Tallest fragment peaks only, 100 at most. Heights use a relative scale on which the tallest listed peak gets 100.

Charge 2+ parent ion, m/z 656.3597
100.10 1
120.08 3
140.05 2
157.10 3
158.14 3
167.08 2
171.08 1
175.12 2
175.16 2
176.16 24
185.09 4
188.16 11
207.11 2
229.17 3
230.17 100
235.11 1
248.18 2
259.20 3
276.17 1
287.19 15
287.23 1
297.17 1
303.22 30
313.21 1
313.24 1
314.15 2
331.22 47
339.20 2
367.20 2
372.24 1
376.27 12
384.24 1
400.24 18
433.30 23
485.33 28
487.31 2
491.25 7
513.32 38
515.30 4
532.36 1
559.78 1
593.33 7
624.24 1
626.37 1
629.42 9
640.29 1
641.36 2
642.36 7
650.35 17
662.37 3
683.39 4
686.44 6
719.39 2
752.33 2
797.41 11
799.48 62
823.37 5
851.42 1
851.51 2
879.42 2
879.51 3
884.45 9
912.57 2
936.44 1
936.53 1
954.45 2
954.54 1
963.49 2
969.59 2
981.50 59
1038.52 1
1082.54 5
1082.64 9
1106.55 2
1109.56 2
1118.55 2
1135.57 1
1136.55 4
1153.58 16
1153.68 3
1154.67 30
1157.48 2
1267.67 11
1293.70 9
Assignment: [+229.1629]-TPSFGC[+57.0215]GK[+229.1629]
Confidence in the match: 99%
Modifications: a TMT 6/10/11-plex tag on the N-terminus, carbamidomethylation on C6 and a TMT 6/10/11-plex tag on K8
Elemental formula: C52[13C]8H96N12[15N]2O16S
Monoisotopic mass: 1310.7059 Da
Precursor mass error: -0.8 ppm
Matched intensity: 46%
Bond coverage: 7 of 7
From protein: Tetraspanin (NEMVEDRAFT_v1g85806, A7RLI4)
Residues: 164-171
Taxon: Nematostella vectensis
Marked peaks: 376.27 (y1), 433.30 (y2), 593.33 (y3), 650.35 (y4), 797.41 (y5), 884.45 (y6), 981.50 (y7), 491.25 (y7++), 331.22 (b1), 515.30 (b3), 662.37 (b4), 719.39 (b5), 879.42 (b6), 936.44 (b7), 963.49 (y7-H2O), 303.22 (a1), 487.31 (a3), 851.42 (a6), 120.08 (imm(F)), 230.17 (intact tag)

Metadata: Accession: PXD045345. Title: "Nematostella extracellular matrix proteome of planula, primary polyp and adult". The biological source of the sample is Nematostella vectensis. The sample: material: decellularized mesoglea (extracellular matrix). Digestion of the proteins employed trypsin. Recorded on Q Exactive.